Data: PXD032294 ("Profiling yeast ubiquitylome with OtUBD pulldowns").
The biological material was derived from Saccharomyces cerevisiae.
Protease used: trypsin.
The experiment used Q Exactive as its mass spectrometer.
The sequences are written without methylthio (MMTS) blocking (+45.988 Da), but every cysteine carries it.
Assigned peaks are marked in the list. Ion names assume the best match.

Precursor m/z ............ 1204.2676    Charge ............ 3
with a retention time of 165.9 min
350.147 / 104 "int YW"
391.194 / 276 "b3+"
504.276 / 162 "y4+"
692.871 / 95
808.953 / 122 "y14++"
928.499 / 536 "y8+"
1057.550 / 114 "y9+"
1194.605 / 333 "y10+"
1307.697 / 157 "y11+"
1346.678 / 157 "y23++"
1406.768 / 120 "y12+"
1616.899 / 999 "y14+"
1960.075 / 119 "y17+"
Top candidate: LNYWQDVYGFDYSPFVPLVLHEPIVDTVER (prob. 0.90)
Elemental formula: C172H244N38O48 | Calculated mass: 3609.7820 Da | Error: -0.3 ppm | Explained intensity: 97% | Bonds covered: 10 of 29 | Source protein: Protein arginine N-methyltransferase 1 (HMT1, P38074) | Residues: 183-212 | Stretches of unproven order: L1-Y3, W4-V7, Y8-S13, P14-V16, P17-L18, P23-D26, T27-R30